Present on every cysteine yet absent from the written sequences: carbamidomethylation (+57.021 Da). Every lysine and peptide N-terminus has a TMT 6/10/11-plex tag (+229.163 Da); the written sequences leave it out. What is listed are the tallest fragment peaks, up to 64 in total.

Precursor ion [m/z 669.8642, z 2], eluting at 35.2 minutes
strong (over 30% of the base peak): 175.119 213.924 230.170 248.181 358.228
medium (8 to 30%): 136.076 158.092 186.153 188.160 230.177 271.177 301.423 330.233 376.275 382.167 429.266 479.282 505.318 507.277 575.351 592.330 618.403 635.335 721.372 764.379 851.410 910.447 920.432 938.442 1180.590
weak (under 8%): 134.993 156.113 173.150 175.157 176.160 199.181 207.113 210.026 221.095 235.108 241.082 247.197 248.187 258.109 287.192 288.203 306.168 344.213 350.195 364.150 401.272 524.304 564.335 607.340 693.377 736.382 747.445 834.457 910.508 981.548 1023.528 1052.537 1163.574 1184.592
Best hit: GGYQESSLLR
ID confidence: confident, 99%
Modified residues: only the fixed ones
Formula: C55[13C]4H96N15[15N]O19
Error: -0.3 ppm
Bond coverage: 9 of 9
Precursor neutral mass: 1337.714 Da
Assignments: 136.076: Imm-Y, 158.092: y1-NH3, 175.119: y1, 230.170: cleaved tag, 271.177: y2-NH3, 287.192: b1, 288.203: y2, 344.213: b2, 479.282: a3, 507.277: b3, 575.351: y5, 607.340: a4, 635.335: b4, 736.382: a5, 764.379: b5, 851.410: b6, 910.447: a7, 920.432: b7-H2O, 938.442: b7, 1052.537: y9
Probable co-eluting peptide: QAYEIEK (2+), giving 376.275: y1, 429.266: b2, 505.318: y2, 592.330: b3, 618.403: y3, 721.372: b4, 747.445: y4, 834.457: b5, 910.508: y5, 981.548: y6

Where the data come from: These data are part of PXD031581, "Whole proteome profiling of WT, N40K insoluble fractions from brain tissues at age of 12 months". Species: Mus musculus. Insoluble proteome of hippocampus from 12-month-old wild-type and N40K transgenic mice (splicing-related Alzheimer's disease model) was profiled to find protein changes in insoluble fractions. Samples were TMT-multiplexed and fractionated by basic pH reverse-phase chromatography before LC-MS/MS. Experimental condition: run type: fraction series; material: hippocampus; time: 12 months of age; extract: RIPA-insoluble fraction (8 M urea, 2% SDS); tmt mix: wild type and N40K transgenic; fraction: 36. For digestion, trypsin was used. MS/MS on Q Exactive HF, fragmentation by HCD.